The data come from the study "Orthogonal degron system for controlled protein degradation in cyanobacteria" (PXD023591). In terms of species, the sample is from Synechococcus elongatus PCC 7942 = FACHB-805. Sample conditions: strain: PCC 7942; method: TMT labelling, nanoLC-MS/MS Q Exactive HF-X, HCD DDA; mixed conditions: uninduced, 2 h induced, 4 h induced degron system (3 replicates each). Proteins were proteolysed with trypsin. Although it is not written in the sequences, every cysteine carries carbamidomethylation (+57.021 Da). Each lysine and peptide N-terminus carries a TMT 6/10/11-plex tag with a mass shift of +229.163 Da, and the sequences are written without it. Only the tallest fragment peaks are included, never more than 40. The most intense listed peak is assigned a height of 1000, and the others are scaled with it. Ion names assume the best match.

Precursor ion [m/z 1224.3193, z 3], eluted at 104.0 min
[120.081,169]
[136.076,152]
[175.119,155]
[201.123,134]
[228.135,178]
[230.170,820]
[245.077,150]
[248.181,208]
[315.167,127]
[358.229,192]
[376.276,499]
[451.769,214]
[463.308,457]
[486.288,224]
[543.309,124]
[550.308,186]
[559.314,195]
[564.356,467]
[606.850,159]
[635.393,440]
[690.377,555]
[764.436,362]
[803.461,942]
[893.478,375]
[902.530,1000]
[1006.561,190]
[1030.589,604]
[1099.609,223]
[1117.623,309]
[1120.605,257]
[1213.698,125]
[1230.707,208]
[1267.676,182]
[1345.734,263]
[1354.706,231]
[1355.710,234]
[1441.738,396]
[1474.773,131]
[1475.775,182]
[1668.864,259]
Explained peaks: 376.276 [y1] | 463.308 [y2] | 564.356 [y3] | 635.393 [y4] | 764.436 [y5] | 893.478 [y6] | 1006.561 [y7] | 1120.605 [y8] | 1267.676 [y9] | 1354.706 [y10] | 1441.738 [y11] | 1668.864 [y14] | 358.229 [b1] | 486.288 [b2] | 543.309 [b3] | 690.377 [b4] | 803.461 [b5] | 902.530 [b6] | 1030.589 [b7] | 1117.623 [b8] | 1230.707 [b9] | 1345.734 [b10] | 1474.773 [b11] | 1099.609 [b8-H2O] | 201.123 [SI internal] | 228.135 [VQ internal] | 245.077 [DE internal] | 315.167 [VQS internal] | 120.081 [imm. F] | 230.170 [tag ion] | 1355.710 [y10 iso1] | 1475.775 [b11 iso1]
Matches:
* QQGFLVQSIDESAGLSLGGLSSFNLEEATSK (0.99)
Modifications: only the fixed ones
Molecular formula: C155[13C]8H262N38[15N]2O55
Calculated monoisotopic mass: 3669.9143 Da
Precursor error: +5.9 ppm
Backbone bonds with an ion: 23 of 30
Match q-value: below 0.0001